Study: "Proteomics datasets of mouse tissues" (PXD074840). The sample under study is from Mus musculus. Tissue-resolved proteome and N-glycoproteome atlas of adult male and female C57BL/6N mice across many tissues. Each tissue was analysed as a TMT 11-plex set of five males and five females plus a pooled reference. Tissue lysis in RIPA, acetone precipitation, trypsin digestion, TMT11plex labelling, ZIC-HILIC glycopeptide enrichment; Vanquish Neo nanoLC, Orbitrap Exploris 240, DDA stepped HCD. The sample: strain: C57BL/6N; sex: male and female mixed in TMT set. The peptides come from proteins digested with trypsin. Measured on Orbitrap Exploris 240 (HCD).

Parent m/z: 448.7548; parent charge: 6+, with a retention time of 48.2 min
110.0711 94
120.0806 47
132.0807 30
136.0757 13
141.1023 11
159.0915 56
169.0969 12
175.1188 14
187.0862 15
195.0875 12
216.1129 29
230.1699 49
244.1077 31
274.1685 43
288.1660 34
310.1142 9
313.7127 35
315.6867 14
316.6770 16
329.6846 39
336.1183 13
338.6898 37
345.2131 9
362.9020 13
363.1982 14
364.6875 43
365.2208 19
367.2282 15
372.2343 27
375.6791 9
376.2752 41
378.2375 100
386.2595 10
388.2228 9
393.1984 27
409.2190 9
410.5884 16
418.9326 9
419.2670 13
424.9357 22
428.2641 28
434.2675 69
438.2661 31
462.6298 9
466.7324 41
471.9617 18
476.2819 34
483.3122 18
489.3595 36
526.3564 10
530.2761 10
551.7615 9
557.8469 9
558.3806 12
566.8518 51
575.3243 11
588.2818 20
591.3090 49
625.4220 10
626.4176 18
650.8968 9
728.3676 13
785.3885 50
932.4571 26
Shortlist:
1) [TMT6plex]-HAHTVK[TMT6plex]PALVGWFGHDLSTR: 0.99
Matched intensity: 71%; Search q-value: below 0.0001; Protein: Kynureninase (Kynu, Q9CXF0); Protein positions: 294-313; Protein's organism: Mus musculus; Measured neutral mass: 2686.485 Da; Order taken from the database: G11-W12, S18-T19
Explained peaks: b6+++ = 378.2375 | imm(H) = 110.0711 | b8+++ = 434.2675 | imm(W) = 159.0915 | b6++ = 566.8518 | y7 = 785.3885 | tag ion = 230.1699 | y5 = 591.3090 | imm(F) = 120.0806 | y6++ = 364.6875 | y8++ = 466.7324 | b4-H2O++ = 329.6846 | b4++ = 338.6898 | y4 = 476.2819 | b3++ = 288.1660 | internal GW = 244.1077 | b2 = 438.2661 | internal GW-CO = 216.1129 | y7++ = 393.1984 | y8 = 932.4571 | y10++ = 588.2818 | b9+++ = 471.9617 | b7+++ = 410.5884 | b1 = 367.2282 | y3 = 363.1982 | y1 = 175.1188 | y6 = 728.3676 | internal GH = 195.0875 | internal TVK[TMT6plex] = 558.3806 | internal PA = 169.0969 | internal PA-CO = 141.1023 | b3 = 575.3243 | internal K[TMT6plex]PA = 526.3564 | internal VK[TMT6plex]PA = 625.4220 | internal GHD = 310.1142 | b6-H2O++ = 557.8469 | b8++ = 650.8968 | b5++ = 388.2228 | internal AHTV = 409.2190